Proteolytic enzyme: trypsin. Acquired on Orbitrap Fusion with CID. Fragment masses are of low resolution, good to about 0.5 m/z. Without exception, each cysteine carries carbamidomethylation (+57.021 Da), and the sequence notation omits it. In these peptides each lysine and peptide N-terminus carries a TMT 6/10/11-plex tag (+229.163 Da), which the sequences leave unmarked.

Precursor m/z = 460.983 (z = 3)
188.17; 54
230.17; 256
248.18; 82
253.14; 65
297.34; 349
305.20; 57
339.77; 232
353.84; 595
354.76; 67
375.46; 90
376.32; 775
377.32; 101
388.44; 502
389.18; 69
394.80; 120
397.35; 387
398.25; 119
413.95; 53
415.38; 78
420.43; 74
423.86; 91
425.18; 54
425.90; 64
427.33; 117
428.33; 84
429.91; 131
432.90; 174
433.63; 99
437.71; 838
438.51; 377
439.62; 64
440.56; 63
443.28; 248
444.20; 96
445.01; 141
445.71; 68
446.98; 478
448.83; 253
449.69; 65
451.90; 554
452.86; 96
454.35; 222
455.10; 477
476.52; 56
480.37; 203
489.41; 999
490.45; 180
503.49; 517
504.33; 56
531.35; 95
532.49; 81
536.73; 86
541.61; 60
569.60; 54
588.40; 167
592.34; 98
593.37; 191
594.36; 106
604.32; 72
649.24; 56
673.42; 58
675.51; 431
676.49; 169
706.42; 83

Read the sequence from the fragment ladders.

The uncharged mass of the precursor at m/z 460.983 (3+) is 1379.927 Da.

The y ladder begins at 19.018 (water plus a proton) and is read from the C-terminus:
y1 376.32: +357.30 = K(+229.16)
y2 489.41: +113.09 = L/I
y3 588.40: +98.99 = V
y4 675.51: +87.11 = S
How far from the last y ion to MH+? 705.42 = a gap, left open

Reading from the N-terminal end, the b series starts at a proton (1.007):
b2 480.37: +479.36 = a mass that would fit H + L/I, or S + Y, after taking off the terminal +229.16
b3 593.37: +113.00 = L/I

Joining the ladders at b 593.37 and y 675.51: 113.06 = L/I

Putting the steps together: [479.36 Da]LLSVLK. This is not a full sequence. L stands for leucine or isoleucine, which have the same mass.

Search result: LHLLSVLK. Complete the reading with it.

479.36 Da is [+229.1629]-LH, whose residues add up to 479.306.
Total: 1379.927 Da calculated, 1379.927 Da from the precursor.

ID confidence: confident, 99%
Peak annotations: {"297.34": "b(3)²⁺", "353.84": "b(4)²⁺", "376.32": "y(1)", "377.32": "y(1) isotope", "388.44": "b(5)-H2O²⁺", "394.80": "y(5)²⁺", "397.35": "b(5)²⁺", "446.98": "b(6)²⁺", "455.10": "precursor-H2O³⁺", "480.37": "b(2)", "489.41": "y(2)", "490.45": "y(2) isotope", "503.49": "b(7)²⁺", "588.40": "y(3)", "593.37": "b(3)", "675.51": "y(4)", "676.49": "y(4) isotope"}